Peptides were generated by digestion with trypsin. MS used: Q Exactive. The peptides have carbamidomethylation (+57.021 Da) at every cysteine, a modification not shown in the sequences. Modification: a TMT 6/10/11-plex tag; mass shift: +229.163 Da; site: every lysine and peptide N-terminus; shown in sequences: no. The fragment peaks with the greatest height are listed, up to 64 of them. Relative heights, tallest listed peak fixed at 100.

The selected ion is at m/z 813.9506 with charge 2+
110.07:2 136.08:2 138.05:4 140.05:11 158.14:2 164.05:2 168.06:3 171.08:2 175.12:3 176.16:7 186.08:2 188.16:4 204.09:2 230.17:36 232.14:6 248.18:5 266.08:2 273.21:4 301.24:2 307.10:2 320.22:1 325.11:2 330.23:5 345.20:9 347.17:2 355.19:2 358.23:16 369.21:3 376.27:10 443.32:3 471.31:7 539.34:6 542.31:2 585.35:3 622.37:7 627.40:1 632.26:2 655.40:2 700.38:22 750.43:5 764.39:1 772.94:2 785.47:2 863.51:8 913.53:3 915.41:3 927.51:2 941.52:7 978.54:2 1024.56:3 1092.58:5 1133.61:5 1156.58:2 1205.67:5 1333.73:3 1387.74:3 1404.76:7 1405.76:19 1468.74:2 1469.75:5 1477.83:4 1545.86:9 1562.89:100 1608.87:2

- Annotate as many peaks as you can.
  136.08 -> immonium Y, 230.17 -> whole tag, 330.23 -> a1, 358.23 -> b1, 376.27 -> y1, 443.32 -> a2, 471.31 -> b2, 539.34 -> y2, 585.35 -> b3, 622.37 -> y3-64, 700.38 -> b4, 750.43 -> y4-64, 863.51 -> y5-64, 913.53 -> a6, 927.51 -> y5, 941.52 -> b6, 978.54 -> y6-64, 1024.56 -> b7-64, 1092.58 -> y7-64, 1156.58 -> y7, 1205.67 -> y8-64

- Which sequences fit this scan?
  - QINDIQM[+15.9949]YK (99%)

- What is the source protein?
  Eukaryotic translation initiation factor 3 subunit I (v1g239264, A7RM20), residues 186 to 194.